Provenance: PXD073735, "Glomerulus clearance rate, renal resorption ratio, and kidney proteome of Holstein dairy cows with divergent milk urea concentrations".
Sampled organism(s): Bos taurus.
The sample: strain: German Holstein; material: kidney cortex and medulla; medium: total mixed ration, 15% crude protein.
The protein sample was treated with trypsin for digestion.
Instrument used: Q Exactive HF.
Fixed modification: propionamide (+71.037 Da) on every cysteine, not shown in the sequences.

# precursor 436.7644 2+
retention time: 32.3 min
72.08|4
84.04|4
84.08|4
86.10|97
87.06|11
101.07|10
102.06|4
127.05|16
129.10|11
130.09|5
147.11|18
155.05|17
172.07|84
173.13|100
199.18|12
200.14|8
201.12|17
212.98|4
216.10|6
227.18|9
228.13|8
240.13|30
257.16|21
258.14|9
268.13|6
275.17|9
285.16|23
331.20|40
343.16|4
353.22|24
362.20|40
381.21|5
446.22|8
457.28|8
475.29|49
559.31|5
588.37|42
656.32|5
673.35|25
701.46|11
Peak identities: 147.11 y1 +K, 275.17 y2 +Q, 362.20 y3 +S, 475.29 y4 +L, 588.37 y5 +L, 701.46 y6 +I, 172.07 b2 +GN, 285.16 b3 +I, 129.10 y1-H2O, 130.09 y1-NH3, 258.14 y2-NH3, 457.28 y4-H2O, 155.05 b2-NH3, 268.13 b3-NH3, 381.21 b4-NH3, 257.16 a3, 199.18 IL-CO internal, 200.14 NI-CO internal, 216.10 SQ internal, 227.18 IL internal, 228.13 NI internal, 84.04 Q-NH3 immonium, 84.08 K-NH3 immonium, 86.10 L/I immonium, 87.06 N immonium, 101.07 Q immonium
Possible identities:
- GNILLSQK (0.99)
Chemical formula: C38H69N11O12; Explained intensity: 65%; Bond coverage: 6 of 7; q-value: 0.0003
Probably co-isolated: SLNLDPSK, charge 2, m/z 437.24; its peaks: 201.12 b2, 331.20 y3, 446.22 y4, 559.31 y5, 673.35 y6